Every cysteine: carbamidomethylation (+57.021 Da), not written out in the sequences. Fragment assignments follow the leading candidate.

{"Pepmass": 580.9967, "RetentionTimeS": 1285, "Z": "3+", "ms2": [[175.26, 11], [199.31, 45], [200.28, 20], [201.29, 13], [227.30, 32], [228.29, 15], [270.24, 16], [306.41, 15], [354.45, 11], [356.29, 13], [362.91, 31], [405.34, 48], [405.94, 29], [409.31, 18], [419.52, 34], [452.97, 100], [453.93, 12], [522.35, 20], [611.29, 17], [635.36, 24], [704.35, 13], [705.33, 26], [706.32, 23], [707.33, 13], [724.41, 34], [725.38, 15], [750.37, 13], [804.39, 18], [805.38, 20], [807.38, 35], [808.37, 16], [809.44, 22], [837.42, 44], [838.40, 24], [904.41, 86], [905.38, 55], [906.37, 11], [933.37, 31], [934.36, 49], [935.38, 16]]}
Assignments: {"452.97": "y8++", "904.41": "y8", "905.38": "y8 13C", "934.36": "b8", "837.42": "b7", "807.38": "y7", "419.52": "b7++", "724.41": "b6", "362.91": "b6++", "635.36": "y5", "838.40": "b7 13C", "522.35": "y4", "409.31": "y3", "611.29": "b5", "808.37": "y7 13C", "935.38": "b8 13C", "306.41": "b5++ or b8-H2O+++", "725.38": "b6 13C", "750.37": "y6"}
Sequences that fit:
1. KNRPDLIPGDLIYAR (99%)
PTMs: none | Formula: C78H129N23O22 | Monoisotopic mass: 1739.9683 Da | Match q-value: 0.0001 | From protein: Exosome complex component RRP40 (Rrp40, Q8IPX7) | Taxon: Drosophila melanogaster

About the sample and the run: The study's record names Drosophila melanogaster and Homo sapiens. Experimental condition: strain: S2. Digest: trypsin. Data acquired on Orbitrap Fusion. MS2 resolution: low (0.5 m/z tolerance).